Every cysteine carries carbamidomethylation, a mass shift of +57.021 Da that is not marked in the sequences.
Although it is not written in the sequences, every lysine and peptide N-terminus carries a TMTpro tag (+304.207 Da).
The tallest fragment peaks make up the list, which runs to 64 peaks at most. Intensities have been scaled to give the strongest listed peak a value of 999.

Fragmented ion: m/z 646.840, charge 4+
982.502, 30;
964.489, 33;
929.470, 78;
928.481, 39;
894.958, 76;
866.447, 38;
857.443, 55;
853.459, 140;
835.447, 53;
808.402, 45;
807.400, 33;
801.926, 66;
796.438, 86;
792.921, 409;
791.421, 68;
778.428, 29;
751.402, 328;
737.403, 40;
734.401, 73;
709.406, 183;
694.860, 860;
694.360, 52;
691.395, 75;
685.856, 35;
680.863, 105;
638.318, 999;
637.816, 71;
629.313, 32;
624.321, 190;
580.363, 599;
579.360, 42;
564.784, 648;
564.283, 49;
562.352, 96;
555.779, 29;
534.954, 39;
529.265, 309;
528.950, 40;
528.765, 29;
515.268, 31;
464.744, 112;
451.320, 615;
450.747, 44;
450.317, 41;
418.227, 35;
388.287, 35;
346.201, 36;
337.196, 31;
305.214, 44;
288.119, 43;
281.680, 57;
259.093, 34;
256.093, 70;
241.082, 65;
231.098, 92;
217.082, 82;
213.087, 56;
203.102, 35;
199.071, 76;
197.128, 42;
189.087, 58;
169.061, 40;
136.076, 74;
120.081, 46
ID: VGGTDGHEAFLLTEGSEEK (prob. 99%)
Chemical formula: C100[13C]14H180N24[15N]4O39; Calculated monoisotopic mass: 2583.3314 Da; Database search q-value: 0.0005; Source protein: Mitofusin-2 (Mfn2, Q80U63); Protein positions: 136-154; Species: Mus musculus; Residues the ladder does not order: V1-D5
Peak assignments:
982.502, 30 <y_6>;
964.489, 33 <y_6-H2O>;
929.470, 78 <b_16-H2O 2+>;
928.481, 39 <b_7>;
894.958, 76 <b_15 2+>;
866.447, 38 <b_14 2+>;
857.443, 55 <b_14-H2O 2+>;
853.459, 140 <y_5>;
835.447, 53 <y_5-H2O>;
808.402, 45 <?>;
807.400, 33 <?>;
801.926, 66 <b_13 2+>;
796.438, 86 <y_4>;
792.921, 409 <b_13-H2O 2+>;
791.421, 68 <b_6>;
778.428, 29 <y_4-H2O>;
751.402, 328 <b_12 2+>;
737.403, 40 <?>;
734.401, 73 <b_5>;
709.406, 183 <y_3>;
694.860, 860 <b_11 2+>;
694.360, 52 <?>;
691.395, 75 <y_3-H2O>;
685.856, 35 <b_11-H2O 2+>;
680.863, 105 <?>;
638.318, 999 <b_10 2+>;
637.816, 71 <?>;
629.313, 32 <b_10-H2O 2+>;
624.321, 190 <?>;
580.363, 599 <y_2>;
579.360, 42 <?>;
564.784, 648 <b_9 2+>;
564.283, 49 <?>;
562.352, 96 <y_2-H2O>;
555.779, 29 <b_9-H2O 2+>;
534.954, 39 <?>;
529.265, 309 <b_8 2+>;
528.950, 40 <?>;
528.765, 29 <?>;
515.268, 31 <?>;
464.744, 112 <b_7 2+>;
451.320, 615 <y_1>;
450.747, 44 <?>;
450.317, 41 <?>;
418.227, 35 <y_5-H2O 2+>;
388.287, 35 <?>;
346.201, 36 <y_3-H2O 2+>;
337.196, 31 <?>;
305.214, 44 <intact tag>;
288.119, 43 <internal-TEG>;
281.680, 57 <y_2-H2O 2+>;
259.093, 34 <internal-EE>;
256.093, 70 <?>;
241.082, 65 <internal-EE-H2O>;
231.098, 92 <internal-TE>;
217.082, 82 <internal-TD>;
213.087, 56 <internal-TE-H2O>;
203.102, 35 <internal-TE-CO>;
199.071, 76 <internal-TD-H2O>;
197.128, 42 <?>;
189.087, 58 <internal-TD-CO>;
169.061, 40 <?>;
136.076, 74 <?>;
120.081, 46 <immonium F>

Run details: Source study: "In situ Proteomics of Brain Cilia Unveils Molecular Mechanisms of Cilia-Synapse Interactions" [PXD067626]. The sample was prepared from Mus musculus. The sample: extract: streptavidin-enriched biotinylated proteins; fraction: fraction 4. Cleavage enzyme: trypsin. Fragmentation by HCD.